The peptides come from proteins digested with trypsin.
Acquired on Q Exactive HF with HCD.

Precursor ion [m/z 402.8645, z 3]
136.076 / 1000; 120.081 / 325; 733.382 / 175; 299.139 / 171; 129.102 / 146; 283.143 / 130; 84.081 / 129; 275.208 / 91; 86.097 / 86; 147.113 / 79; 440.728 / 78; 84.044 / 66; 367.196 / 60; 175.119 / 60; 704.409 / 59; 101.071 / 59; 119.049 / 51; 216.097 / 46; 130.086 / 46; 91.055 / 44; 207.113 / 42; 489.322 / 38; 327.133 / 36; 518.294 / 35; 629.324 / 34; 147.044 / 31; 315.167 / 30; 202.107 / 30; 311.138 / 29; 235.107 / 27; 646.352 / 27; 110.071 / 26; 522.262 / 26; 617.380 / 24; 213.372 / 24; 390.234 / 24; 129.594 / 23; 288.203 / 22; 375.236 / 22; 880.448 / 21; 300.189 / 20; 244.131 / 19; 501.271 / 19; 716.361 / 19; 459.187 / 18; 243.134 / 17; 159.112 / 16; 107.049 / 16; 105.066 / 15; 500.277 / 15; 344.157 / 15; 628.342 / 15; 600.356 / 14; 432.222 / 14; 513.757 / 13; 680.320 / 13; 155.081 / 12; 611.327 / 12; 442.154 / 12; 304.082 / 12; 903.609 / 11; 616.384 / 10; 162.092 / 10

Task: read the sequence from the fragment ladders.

The neutral mass of the precursor (m/z 402.8645, 3+) is 1205.572 Da.

The y ladder begins at 19.018 (water plus a proton) and is read from the C-terminus:
y1 147.113: +128.095 = K
y2 275.208: +128.095 = K
y3 390.234: +115.026 = D
y4 518.294: +128.060 = Q
y5 646.352: +128.058 = Q
y6 733.382: +87.030 = S
y7 880.448: +147.066 = F
MH+ - last y ion: 326.13 = a gap consistent with Y + Y

Putting the steps together: <326.13>FSQQDKK. This is not a full sequence.

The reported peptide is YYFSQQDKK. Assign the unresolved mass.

YY accounts for the 326.13 gap (calc. 326.127).
Peptide mass: 1205.572 Da (calculated).

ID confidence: confident, 99%
Fragment matches:
m/z 84.044: Imm-Q-NH3
m/z 84.081: Imm-K-NH3
m/z 101.071: Imm-Q
m/z 120.081: Imm-F
m/z 129.102: y(1)-H2O
m/z 129.594: y(2)-NH3++
m/z 130.086: y(1)-NH3
m/z 136.076: Imm-Y
m/z 147.113: y(1)
m/z 207.113: internal-FS-CO
m/z 216.097: internal-SQ
m/z 235.107: internal-FS
m/z 244.131: internal-DK
m/z 275.208: y(2)
m/z 283.143: internal-YF-CO
m/z 299.139: a(2)
m/z 311.138: internal-YF
m/z 315.167: y(5)-NH3++
m/z 327.133: b(2)
m/z 344.157: internal-SQQ
m/z 367.196: y(6)++
m/z 390.234: y(3)
m/z 432.222: y(7)-NH3++
m/z 440.728: y(7)++
m/z 500.277: y(4)-H2O
m/z 501.271: y(4)-NH3
m/z 518.294: y(4)
m/z 522.262: y(8)++
m/z 628.342: y(5)-H2O
m/z 629.324: y(5)-NH3
m/z 646.352: y(5)
m/z 716.361: y(6)-NH3
m/z 733.382: y(6)
m/z 880.448: y(7)